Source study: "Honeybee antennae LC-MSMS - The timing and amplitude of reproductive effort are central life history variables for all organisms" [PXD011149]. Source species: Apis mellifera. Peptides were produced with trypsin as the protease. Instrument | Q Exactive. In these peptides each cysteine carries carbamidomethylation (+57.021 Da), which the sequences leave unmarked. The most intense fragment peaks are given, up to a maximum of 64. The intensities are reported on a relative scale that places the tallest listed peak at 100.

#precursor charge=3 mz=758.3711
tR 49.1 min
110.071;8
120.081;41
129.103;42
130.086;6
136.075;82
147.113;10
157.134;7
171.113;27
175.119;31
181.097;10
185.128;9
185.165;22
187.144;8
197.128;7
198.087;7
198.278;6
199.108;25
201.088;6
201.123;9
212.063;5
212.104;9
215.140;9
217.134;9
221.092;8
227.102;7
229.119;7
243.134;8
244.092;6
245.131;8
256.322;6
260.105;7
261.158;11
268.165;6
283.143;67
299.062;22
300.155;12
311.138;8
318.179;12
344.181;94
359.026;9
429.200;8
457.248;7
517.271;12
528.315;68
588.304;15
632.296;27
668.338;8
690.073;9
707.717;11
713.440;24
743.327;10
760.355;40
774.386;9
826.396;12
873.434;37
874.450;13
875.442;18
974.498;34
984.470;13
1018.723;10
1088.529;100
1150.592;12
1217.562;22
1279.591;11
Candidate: YFPTIEDQENWHGKPLGNK (0.90)
Modifications: none | Chemical formula: C104H149N27O31 | Monoisotopic mass: 2272.0913 Da | Precursor error: +0.1 ppm | Intensity explained: 41% | Backbone bonds with an ion: 8 of 18 | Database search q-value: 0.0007 | Protein: transketolase (550804, A0A7M7R943) | Position in protein: 250-268 | Taxon: Apis mellifera | Neutral mass: 2272.091 Da | Stretches of unproven order: Y1-F2, P3-I5, E6-E9, N10-H12, G13-K14, P15-L16
Peak identities:
y1+: 147.113
y2+: 261.158
y3+: 318.179
y5+: 528.315
y7+: 713.440
y10+: 1150.592
y14++: 826.396
b2+: 311.138
y1-H2O+: 129.103
y1-NH3+: 130.086
a2+: 283.143
int. PLG: 268.165
int. TIE: 344.181
imm. H: 110.071
imm. F: 120.081
imm. Y: 136.075
Probably mixed in: ADLESQLQDLNDR [z=2] - y1+ 175.119, b3+ 300.155, b4+ 429.200, y4+ 517.271, y6+ 760.355, y9+ 1088.529